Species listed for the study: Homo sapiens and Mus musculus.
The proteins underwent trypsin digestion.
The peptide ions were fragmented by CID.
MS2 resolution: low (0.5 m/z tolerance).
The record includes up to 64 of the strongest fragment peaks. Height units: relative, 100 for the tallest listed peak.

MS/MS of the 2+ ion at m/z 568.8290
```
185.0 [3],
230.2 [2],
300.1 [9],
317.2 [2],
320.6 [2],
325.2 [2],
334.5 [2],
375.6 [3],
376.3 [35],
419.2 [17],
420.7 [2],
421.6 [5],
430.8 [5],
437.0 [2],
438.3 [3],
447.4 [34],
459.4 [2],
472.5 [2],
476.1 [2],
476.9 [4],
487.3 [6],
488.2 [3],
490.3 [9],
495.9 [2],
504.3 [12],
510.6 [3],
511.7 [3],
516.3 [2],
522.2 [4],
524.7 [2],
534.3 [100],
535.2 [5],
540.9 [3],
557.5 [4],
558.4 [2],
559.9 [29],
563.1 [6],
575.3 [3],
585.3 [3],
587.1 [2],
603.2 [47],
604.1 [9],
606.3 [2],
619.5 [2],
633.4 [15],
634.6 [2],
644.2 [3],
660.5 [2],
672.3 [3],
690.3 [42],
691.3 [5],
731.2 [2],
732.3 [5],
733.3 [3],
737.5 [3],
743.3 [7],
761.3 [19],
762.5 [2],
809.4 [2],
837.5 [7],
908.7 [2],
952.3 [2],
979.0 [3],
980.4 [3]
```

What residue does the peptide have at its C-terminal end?
K, that is, lysine.

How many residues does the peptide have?
9 residues long.

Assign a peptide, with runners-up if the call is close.
LADFGVSAK[TMT6plex] 99%

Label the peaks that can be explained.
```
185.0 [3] [b2],
230.2 [2] [n/a],
300.1 [9] [b3],
317.2 [2] [n/a],
320.6 [2] [n/a],
325.2 [2] [n/a],
334.5 [2] [n/a],
375.6 [3] [n/a],
376.3 [35] [y1],
419.2 [17] [y6(2+) or a4],
420.7 [2] [n/a],
421.6 [5] [n/a],
430.8 [5] [n/a],
437.0 [2] [n/a],
438.3 [3] [n/a],
447.4 [34] [y2],
459.4 [2] [n/a],
472.5 [2] [n/a],
476.1 [2] [n/a],
476.9 [4] [n/a],
487.3 [6] [n/a],
488.2 [3] [n/a],
490.3 [9] [n/a],
495.9 [2] [n/a],
504.3 [12] [b5],
510.6 [3] [n/a],
511.7 [3] [n/a],
516.3 [2] [n/a],
522.2 [4] [n/a],
524.7 [2] [n/a],
534.3 [100] [y3],
535.2 [5] [y3 isotope],
540.9 [3] [n/a],
557.5 [4] [n/a],
558.4 [2] [n/a],
559.9 [29] [prec-H2O(2+)],
563.1 [6] [n/a],
575.3 [3] [n/a],
585.3 [3] [b6-H2O],
587.1 [2] [n/a],
603.2 [47] [b6],
604.1 [9] [b6 isotope],
606.3 [2] [n/a],
619.5 [2] [n/a],
633.4 [15] [y4],
634.6 [2] [y4 isotope],
644.2 [3] [n/a],
660.5 [2] [n/a],
672.3 [3] [n/a],
690.3 [42] [y5 or b7],
691.3 [5] [n/a],
731.2 [2] [n/a],
732.3 [5] [n/a],
733.3 [3] [n/a],
737.5 [3] [n/a],
743.3 [7] [b8-H2O],
761.3 [19] [b8],
762.5 [2] [b8 isotope],
809.4 [2] [n/a],
837.5 [7] [y6],
908.7 [2] [n/a],
952.3 [2] [n/a],
979.0 [3] [n/a],
980.4 [3] [n/a]
```

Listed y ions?
y1, y2, y3, y4 and y6.

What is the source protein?
Serine/threonine-protein kinase 10 (STK10, O94804, Homo sapiens), residues 173 to 181 (shared; other genes: 3).